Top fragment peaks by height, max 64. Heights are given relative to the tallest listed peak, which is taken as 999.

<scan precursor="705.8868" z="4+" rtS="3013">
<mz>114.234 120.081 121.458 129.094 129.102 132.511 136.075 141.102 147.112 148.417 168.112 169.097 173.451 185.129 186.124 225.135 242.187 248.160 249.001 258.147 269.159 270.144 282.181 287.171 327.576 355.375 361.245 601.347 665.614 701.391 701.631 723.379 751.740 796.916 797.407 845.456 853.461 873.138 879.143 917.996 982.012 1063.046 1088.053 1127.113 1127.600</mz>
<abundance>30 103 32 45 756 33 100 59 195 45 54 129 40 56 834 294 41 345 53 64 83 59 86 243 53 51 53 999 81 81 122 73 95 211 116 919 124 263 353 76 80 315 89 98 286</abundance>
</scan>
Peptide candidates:
1) GKTPALKYQQLFEDIRGQSDIAITK 90%
Formula: C126H206N34O39
Precursor error: -0.0 ppm
Bond coverage: 11 of 24
Species: Homo sapiens
Neutral mass: 2819.518 Da
Peaks accounted for: 147.112 y1, 248.160 y2, 361.245 y3, 601.347 y11++, 723.379 y13++, 796.916 y14++, 853.461 y15++, 1063.046 y18++, 751.740 y19+++, 845.456 y22+++, 879.143 y23+++, 186.124 b2, 287.171 b3, 129.102 y1-H2O, 168.112 b2-H2O, 169.097 b2-NH3, 269.159 b3-H2O, 270.144 b3-NH3, 701.391 p-H2O++++, 701.631 p-NH3++++, 185.129 int(AL), 242.187 int(LK), 282.181 int(PAL), 120.081 imm. F, 136.075 imm. Y

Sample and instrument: The analysed material came from Homo sapiens. Proteins were digested with trypsin. Fragmentation used: HCD.